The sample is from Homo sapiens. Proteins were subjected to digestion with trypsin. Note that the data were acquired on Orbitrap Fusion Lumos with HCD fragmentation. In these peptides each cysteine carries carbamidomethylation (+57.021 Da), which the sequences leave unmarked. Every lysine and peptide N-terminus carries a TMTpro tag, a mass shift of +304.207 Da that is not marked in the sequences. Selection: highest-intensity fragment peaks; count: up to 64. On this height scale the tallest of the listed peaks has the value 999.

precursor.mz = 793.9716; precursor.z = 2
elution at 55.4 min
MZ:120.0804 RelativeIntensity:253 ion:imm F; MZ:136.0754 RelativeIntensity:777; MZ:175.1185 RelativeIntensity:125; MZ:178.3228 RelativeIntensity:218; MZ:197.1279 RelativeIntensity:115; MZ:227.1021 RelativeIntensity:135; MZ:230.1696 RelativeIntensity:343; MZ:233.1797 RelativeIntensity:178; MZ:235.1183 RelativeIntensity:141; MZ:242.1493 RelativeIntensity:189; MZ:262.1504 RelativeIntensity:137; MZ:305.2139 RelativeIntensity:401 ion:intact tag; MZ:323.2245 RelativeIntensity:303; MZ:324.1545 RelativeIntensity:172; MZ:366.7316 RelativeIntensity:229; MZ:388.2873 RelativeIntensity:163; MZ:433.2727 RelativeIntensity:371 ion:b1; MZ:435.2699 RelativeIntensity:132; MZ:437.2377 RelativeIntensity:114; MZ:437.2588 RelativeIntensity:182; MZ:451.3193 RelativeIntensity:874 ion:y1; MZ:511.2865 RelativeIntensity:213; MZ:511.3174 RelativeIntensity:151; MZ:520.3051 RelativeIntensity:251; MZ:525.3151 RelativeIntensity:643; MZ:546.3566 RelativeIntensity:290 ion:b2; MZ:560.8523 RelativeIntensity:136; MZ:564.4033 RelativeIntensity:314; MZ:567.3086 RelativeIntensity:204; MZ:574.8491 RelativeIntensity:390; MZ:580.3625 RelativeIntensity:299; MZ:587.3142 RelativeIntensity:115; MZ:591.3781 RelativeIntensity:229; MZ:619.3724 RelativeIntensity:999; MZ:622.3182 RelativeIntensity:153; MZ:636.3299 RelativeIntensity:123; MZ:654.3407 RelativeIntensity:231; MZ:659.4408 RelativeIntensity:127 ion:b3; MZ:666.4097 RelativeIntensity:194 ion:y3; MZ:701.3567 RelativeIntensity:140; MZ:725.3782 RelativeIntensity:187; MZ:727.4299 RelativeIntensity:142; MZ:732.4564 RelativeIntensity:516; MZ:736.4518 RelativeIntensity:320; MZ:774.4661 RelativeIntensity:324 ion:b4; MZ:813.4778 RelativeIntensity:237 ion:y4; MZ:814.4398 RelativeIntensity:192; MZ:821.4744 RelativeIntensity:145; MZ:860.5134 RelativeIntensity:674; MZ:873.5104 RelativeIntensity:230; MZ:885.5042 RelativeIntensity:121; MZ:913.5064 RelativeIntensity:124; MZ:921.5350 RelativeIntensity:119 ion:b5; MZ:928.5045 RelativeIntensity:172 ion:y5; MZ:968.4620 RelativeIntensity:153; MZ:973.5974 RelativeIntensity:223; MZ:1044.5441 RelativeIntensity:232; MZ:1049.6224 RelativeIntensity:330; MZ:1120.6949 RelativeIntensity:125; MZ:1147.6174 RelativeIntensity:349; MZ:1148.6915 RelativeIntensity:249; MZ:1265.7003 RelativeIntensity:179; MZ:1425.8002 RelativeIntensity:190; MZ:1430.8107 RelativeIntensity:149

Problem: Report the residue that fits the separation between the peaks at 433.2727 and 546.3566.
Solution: A difference of 113.0839 is observed; it matches leucine or isoleucine (L/I), residue mass 113.0841.

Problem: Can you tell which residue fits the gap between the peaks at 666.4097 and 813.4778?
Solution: With a residue mass of 147.0684, phenylalanine (F) matches the gap of 147.0681.

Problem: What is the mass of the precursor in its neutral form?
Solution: The calculation (m/z − 1.00728) × 2 returns 1585.929 Da.

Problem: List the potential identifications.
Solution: QLLDFSQK
ID confidence: 99%
Next best: nothing close
Probably co-isolated: GTGVIQLYEIQHGDLK (3+), giving b3 at 520.3051; y2 at 564.4033; b4 at 619.3724; b5 at 732.4564; y4 at 736.4518; b6 at 860.5134; y5 at 873.5104; b7 at 973.5974; b9 at 1265.7003